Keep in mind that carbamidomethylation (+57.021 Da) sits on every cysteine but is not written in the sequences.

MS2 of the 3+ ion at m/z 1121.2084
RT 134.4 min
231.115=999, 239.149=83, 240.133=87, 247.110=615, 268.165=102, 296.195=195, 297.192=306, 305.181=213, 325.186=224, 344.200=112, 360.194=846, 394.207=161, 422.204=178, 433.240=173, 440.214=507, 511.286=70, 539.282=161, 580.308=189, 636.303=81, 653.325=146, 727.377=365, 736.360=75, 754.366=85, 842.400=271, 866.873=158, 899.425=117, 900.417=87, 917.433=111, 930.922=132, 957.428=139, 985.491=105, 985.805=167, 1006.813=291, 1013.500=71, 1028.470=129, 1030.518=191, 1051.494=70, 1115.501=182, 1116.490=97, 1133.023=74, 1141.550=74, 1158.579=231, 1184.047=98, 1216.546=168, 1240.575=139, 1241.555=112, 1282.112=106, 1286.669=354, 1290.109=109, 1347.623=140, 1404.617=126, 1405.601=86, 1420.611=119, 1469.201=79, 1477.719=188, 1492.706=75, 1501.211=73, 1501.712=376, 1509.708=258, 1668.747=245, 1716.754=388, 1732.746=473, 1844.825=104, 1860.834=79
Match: MVIPGGIDVNTYLQKPSQGM[Oxidation]TSADDFFQGTK (very high)
Mods: oxidation on M20
Chemical formula: C147H229N37O49S2
Backbone bonds with an ion: 19 of 30
Residues whose order the peaks leave open: M1-V2, P4-I7, N10-T11, L13-Q14, P16-Q18, G19-M20, G29-K31
Ions assigned: b2 = 231.115; int PGGID = 440.214; y16 = 1732.746; y6 = 727.377; y28+++ = 1006.813; y7 = 842.400; y28++ = 1509.708; y16-CH4SO = 1668.747; b22-H2O++ = 1158.579; int IPGG = 325.186; y3 = 305.181; y5 = 580.308; y28-CH4SO++ = 1477.719; y10 = 1115.501; y4 = 433.240; y11 = 1216.546; int PGGIDV = 539.282; y16++ = 866.873; y24++ = 1347.623; y8 = 957.428; y22++ = 1240.575; y17++ = 930.922; y9 = 1028.470; y13 = 1420.611; b3 = 344.200; y23++ = 1290.109; int IPG = 268.165; y17 = 1860.834; y20++ = 1133.023; y28-NH3++ = 1501.211; y19++ = 1051.494

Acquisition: This one is from Mus musculus. Conditions of this sample: material: whole brain; genotype: microglia-specific Grb2 knockout (Cx3cr1-Cre Grb2 fl/fl); health: hydrocephalus. Enzyme used for proteolysis: trypsin. Recorded with HCD fragmentation (instrument: Q Exactive Plus).